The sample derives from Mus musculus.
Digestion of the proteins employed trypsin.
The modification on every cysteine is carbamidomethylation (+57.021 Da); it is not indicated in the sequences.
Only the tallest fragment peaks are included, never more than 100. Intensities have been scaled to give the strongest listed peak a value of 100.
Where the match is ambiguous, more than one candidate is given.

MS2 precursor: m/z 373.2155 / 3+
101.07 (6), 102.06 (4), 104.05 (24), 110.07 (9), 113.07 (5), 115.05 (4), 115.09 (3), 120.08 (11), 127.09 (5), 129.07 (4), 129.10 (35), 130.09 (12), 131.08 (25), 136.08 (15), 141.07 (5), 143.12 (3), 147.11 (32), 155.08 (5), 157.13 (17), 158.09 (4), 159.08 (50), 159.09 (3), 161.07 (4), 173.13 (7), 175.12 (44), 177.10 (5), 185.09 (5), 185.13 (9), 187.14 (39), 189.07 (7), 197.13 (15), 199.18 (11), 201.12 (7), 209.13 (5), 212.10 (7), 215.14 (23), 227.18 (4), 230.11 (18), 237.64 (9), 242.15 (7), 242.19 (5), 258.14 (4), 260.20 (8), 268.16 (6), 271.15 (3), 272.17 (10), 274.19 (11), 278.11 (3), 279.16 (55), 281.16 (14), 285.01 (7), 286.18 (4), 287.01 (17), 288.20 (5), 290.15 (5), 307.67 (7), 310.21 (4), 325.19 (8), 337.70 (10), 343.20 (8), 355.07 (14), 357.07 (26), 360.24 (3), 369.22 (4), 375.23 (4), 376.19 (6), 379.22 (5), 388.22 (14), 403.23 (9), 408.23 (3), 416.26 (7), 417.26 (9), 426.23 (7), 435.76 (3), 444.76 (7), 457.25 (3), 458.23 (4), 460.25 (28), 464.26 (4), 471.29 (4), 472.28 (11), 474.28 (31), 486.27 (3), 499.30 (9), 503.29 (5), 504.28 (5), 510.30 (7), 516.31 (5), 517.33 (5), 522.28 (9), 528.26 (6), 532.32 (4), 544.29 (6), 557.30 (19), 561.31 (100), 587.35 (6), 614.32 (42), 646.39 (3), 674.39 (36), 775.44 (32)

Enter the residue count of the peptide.
12 residues.

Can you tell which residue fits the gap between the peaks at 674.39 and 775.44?
The observed gap, 101.05, agrees with the residue mass of threonine (T), 101.05.

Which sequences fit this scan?
#1 TGALTLSGGGKR (99%)

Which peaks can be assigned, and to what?
* 561.31 = y6
* 159.08 = b2
* 175.12 = y1
* 674.39 = y7
* 775.44 = y8
* 474.28 = y5
* 131.08 = a2
* 230.11 = b3
* 388.22 = y8++
* 281.16 = y6++
* 337.70 = y7++
* 417.26 = y4
* 237.64 = y5++
* 325.19 = b4-H2O
* 343.20 = b4
* 242.15 = int(GAL)
* 444.76 = y9++
* 212.10 = b3-H2O
* 426.23 = b5-H2O
* 268.16 = int(ALT-H2O)
* 544.29 = y6-NH3
* 141.07 = b2-H2O
* 379.22 = y8-H2O++
* 209.13 = y4++
* 258.14 = int(LSG)
* 286.18 = int(ALT)
* 158.09 = y1-NH3
* 435.76 = y9-H2O++
* 457.25 = y5-NH3
* 360.24 = y3

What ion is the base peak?
m/z 561.31, ion y6, the last 6 residues (SGGGKR), charge 1+.

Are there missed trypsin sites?
Total missed: 1 (after K11).